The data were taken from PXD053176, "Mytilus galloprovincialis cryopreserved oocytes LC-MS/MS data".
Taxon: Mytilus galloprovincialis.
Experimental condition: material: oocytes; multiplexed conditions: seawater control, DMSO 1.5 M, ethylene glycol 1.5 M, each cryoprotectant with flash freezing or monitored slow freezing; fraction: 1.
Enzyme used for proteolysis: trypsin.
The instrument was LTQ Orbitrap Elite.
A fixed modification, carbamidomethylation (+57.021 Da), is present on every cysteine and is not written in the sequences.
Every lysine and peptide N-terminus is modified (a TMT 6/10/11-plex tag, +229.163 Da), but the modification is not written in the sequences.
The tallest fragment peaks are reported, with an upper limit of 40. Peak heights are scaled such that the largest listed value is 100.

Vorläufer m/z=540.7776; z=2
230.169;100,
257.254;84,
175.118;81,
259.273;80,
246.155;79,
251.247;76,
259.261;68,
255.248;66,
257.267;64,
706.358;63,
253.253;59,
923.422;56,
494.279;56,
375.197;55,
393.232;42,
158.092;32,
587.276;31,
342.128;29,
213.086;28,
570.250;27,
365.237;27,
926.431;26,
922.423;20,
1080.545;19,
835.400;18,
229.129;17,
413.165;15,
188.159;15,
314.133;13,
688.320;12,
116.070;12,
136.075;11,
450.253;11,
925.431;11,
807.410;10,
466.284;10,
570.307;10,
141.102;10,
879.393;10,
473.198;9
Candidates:
- YTPDEAR [95%]
Mods: only the fixed ones | Molecular formula: C44[13C]4H74N11[15N]O16 | Intensity explained: 52% | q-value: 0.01 | Protein: Eukaryotic translation initiation factor 4C (MGAL_10B047813, A0A8B6ERN5) | Protein's organism: Mytilus galloprovincialis | Measured neutral mass: 1079.541 Da | Stretches of unproven order: P3-D4
Peak assignments: tag ion 230.17 | y1 175.12 | y2 246.16 | b4 706.36 | b2 494.28 | y3 375.20 | b1 393.23 | y1-NH3 158.09 | y5 587.28 | internal PDE 342.13 | y5-NH3 570.25 | a1 365.24 | parent 1080.55 | b5 835.40 | y2-NH3 229.13 | internal PDEA 413.17 | internal TPD 314.13 | y6 688.32 | imm(Y) 136.08 | a5 807.41 | a2 466.28 | y4-NH3 473.20